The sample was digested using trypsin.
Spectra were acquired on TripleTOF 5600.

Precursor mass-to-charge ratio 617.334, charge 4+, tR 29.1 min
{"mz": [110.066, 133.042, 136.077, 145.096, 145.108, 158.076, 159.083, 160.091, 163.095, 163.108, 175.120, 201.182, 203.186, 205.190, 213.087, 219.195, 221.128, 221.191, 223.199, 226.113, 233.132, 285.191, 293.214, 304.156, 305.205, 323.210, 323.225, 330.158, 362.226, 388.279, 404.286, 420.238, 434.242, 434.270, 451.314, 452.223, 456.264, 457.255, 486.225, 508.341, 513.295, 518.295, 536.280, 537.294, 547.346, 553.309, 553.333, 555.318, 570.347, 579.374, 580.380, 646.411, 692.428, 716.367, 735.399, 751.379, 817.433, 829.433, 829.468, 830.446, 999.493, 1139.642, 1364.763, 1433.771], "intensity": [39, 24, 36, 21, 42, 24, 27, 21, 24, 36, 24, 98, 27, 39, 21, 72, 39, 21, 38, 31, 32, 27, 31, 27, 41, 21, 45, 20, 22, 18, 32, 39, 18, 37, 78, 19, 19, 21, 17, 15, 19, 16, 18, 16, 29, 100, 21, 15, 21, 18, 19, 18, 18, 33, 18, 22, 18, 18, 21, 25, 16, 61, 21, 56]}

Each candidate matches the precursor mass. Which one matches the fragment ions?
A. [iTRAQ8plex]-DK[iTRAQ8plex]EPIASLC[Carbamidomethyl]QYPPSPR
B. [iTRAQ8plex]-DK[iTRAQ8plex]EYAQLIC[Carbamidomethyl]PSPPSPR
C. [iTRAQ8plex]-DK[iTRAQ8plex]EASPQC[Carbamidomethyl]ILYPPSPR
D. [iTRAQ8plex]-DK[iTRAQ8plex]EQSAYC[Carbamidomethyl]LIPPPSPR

Best fit: C

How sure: confident, 99%
Ion assignments: 175.120 = y1; 456.264 = y4; 553.309 = y5; 716.367 = y6; 829.468 = y7; 420.238 = b1; 1139.642 = b5; 1364.763 = b7; 536.280 = y5-NH3; 518.295 = b4-NH3²⁺; 133.042 = imm(C(cam)); 136.077 = imm(Y)